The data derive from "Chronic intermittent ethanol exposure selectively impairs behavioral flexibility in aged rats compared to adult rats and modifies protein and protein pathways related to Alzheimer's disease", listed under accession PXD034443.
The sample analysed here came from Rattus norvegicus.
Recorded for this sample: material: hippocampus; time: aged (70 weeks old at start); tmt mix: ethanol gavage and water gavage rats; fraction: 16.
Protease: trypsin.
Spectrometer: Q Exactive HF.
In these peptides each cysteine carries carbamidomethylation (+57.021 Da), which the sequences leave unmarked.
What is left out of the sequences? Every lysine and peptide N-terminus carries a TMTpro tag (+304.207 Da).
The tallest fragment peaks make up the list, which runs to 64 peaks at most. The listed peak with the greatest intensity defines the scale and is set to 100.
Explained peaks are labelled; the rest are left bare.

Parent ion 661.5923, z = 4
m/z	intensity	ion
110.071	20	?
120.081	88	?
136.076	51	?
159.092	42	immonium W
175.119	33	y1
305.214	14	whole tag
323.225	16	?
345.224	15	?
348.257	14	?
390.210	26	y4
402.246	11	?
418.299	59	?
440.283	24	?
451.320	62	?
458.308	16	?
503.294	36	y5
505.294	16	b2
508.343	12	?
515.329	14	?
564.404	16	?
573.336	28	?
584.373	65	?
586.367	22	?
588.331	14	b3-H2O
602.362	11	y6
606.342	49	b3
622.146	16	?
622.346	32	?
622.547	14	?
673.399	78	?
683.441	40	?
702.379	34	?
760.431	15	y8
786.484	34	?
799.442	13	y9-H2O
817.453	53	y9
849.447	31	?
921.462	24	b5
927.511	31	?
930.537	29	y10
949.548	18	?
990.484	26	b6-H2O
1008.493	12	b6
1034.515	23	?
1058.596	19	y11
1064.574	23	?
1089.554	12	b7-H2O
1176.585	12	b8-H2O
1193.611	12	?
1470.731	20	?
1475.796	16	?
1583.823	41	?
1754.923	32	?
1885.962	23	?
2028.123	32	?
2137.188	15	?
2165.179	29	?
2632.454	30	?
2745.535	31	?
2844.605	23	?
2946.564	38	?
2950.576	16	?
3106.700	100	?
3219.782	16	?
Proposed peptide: EATWESVSMM(+15.99)LQLGGTVIGSAR [55%] or EATWESVSM(+15.99)MLQLGGTVIGSAR [45%]
From protein: ATP-dependent 6-phosphofructokinase, muscle type (Pfkm, P47858)
Residues: 67-88
Species: Rattus norvegicus